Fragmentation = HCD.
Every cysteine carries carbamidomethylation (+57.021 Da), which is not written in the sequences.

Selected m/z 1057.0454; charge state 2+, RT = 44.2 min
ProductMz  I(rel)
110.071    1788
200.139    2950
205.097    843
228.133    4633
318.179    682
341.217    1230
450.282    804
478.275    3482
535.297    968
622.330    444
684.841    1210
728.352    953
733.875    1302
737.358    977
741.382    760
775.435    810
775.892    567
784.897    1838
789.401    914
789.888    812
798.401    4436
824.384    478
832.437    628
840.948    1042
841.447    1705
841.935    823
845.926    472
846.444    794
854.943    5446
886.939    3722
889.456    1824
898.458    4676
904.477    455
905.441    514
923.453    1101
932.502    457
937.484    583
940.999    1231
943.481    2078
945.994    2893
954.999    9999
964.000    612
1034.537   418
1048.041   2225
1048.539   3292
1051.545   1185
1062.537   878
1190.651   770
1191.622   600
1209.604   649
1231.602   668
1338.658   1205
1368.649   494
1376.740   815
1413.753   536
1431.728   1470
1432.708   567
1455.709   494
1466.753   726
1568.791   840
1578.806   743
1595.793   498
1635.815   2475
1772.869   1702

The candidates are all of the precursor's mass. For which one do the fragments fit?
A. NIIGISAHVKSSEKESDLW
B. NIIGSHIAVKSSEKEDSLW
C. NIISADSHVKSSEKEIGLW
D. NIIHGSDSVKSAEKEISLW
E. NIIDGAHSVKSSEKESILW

Chosen: D (NIIHGSDSVKSAEKEISLW). b and y ions matched to peaks: 10 for A, 11 for B, 13 for C, 31 for D and 18 for E.

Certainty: 99%
Annotation: y1 (205.097), y2 (318.179), y6 (775.435), y7 (904.477), y9 (1062.537), y10 (1190.651), y12 (1376.740), y14 (1578.806), y14++ (789.888), y15 (1635.815), y16 (1772.869), y16++ (886.939), y17++ (943.481), b2 (228.133), b3 (341.217), b4 (478.275), b5 (535.297), b6 (622.330), b7 (737.358), b8 (824.384), b9 (923.453), b10 (1051.545), b12 (1209.604), b13 (1338.658), b14 (1466.753), b14++ (733.875), b15 (1595.793), b15++ (798.401), b16++ (854.943), b17++ (898.458), b18++ (954.999), b9-H2O (905.441), b10-NH3 (1034.537), b12-H2O (1191.622), b15-H2O++ (789.401), b16-H2O++ (845.926), b17-H2O++ (889.456), b18-H2O++ (945.994), a2 (200.139), a4 (450.282), prec-H2O++ (1048.041), prec-NH3++ (1048.539), H immonium (110.071)